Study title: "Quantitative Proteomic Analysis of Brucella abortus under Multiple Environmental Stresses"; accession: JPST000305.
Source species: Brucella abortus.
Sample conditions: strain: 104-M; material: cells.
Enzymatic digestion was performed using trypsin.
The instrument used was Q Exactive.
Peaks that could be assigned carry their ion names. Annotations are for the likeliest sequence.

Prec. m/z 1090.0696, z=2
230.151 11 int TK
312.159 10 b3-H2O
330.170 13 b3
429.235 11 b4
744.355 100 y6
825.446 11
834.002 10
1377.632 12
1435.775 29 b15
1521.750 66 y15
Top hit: VTEVTKPAAAGPEAIPEDQQK [weak]